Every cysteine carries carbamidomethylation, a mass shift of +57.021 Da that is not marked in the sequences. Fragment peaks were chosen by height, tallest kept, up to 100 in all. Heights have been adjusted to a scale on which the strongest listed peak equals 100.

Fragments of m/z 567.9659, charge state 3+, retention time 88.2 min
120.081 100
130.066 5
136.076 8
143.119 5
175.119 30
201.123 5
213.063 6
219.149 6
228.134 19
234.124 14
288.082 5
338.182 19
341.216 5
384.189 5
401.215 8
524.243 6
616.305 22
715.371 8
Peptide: VQLVGDDLFVTNPER
Probability correct: 90%
Alternative assignments: none
Formula: C75H120N20O25
Calculated monoisotopic mass: 1700.8733 Da
Mass error: +1.5 ppm
Intensity explained: 75%
Backbone bonds with an ion: 6 of 14
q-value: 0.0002
Neutral mass: 1700.876 Da
Stretches of unproven order: V1-Q2, V4-F9, T11-N12, P13-E14
Peak labels:
m/z 120.08: imm(F)
m/z 175.12: y1
m/z 616.31: y5
m/z 228.13: b2
m/z 715.37: y6
m/z 401.22: y3
m/z 341.22: b3
m/z 201.12: int VT
m/z 384.19: y3-NH3
m/z 288.08: int GDD

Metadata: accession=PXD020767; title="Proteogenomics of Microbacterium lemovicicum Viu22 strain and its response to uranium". Taxonomy: Microbacterium sp. LEw-1055. Digestion protease: trypsin. Data were collected on Q Exactive HF.